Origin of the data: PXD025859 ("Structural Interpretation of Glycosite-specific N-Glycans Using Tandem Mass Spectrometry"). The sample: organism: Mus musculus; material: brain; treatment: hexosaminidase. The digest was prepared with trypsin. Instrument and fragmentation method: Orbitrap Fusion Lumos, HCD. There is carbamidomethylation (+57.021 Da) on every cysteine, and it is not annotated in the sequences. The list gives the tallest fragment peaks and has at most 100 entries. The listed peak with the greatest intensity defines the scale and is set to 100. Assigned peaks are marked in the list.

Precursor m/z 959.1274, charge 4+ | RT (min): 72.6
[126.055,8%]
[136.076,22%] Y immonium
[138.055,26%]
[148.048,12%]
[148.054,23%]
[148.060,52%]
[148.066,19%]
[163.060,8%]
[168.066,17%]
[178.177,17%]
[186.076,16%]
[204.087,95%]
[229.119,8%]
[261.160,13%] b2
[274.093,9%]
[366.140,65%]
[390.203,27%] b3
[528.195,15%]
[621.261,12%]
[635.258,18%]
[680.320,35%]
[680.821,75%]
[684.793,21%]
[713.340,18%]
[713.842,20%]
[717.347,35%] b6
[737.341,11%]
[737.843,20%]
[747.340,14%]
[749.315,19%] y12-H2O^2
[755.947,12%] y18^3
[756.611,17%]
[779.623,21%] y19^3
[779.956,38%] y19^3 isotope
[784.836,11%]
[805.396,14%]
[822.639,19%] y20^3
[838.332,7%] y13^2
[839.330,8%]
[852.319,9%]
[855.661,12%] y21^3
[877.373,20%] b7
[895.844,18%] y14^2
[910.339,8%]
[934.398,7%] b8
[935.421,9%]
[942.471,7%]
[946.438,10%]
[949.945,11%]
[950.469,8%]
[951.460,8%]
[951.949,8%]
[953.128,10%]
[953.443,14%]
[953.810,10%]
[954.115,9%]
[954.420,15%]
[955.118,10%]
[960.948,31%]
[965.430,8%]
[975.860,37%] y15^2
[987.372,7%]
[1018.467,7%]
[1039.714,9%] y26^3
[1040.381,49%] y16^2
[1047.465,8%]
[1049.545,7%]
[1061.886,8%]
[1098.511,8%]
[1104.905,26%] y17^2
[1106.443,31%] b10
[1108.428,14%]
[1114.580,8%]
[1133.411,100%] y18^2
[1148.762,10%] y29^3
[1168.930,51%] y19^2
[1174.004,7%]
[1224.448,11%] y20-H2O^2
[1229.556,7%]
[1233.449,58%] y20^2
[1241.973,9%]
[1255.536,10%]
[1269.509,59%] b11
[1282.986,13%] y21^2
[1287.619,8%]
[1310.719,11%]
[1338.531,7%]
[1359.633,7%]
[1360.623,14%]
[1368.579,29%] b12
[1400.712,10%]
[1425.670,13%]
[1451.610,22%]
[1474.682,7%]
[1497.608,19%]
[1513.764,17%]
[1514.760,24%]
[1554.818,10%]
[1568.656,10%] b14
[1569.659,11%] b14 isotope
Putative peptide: LFEPTECGN(+0.98)GYVEAGEECDCGFHVECYGVCCK
Assignment confidence: 85%
Molecular formula: C159H229N41O58S6 | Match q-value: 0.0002 | From protein: Disintegrin and metalloproteinase domain-containing protein 23 (Adam23, Q9R1V7) | Observed mass: 3832.480 Da | Residues the ladder does not order: L1-F2, P4-E6, N9-G10, C20-K32